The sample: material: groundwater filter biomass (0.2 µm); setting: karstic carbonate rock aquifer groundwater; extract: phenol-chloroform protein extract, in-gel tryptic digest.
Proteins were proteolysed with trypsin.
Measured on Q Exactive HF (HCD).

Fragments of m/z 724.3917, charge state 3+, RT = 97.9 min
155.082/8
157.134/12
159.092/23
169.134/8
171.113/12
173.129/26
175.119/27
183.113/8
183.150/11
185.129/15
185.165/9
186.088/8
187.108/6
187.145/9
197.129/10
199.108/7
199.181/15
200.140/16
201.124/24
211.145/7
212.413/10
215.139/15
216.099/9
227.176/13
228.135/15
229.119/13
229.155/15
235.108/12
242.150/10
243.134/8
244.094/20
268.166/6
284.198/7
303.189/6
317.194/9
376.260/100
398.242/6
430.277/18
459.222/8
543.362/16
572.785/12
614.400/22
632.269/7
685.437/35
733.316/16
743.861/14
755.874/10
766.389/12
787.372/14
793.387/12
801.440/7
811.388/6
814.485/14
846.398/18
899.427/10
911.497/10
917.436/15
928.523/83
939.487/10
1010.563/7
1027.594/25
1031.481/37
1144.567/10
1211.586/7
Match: TPGFSGADLANIVNEAALLAAR (prob. 60%) or TPGFSGADLANVINEAALLAAR (prob. 15%) or another sequence or form (prob. 25%)
These differ by one swap of neighbours.
Measured neutral mass: 2170.153 Da
Matched peaks under the best match: int(PG) at 155.082, int(LA-CO) at 157.134, a2 at 171.113, y1 at 175.119, int(LA) at 185.129, int(AN) at 186.088, b2 at 199.108, int(LL-CO) at 199.181, int(DL-CO) at 201.124, int(SGA) at 216.099, int(LL) at 227.176, a3 at 228.135, int(DL) at 229.119, int(FS) at 235.108, int(NE) at 244.094, y3 at 317.194, int(ANIV) at 398.242, y4 at 430.277, y5 at 543.362, y6 at 614.400, y7 at 685.437, b8 at 733.316, y8 at 814.485, b9 at 846.398, b10-H2O at 899.427, y9-NH3 at 911.497, b10 at 917.436, y9 at 928.523, y10-NH3 at 1010.563, y10 at 1027.594, b11 at 1031.481, b12 at 1144.567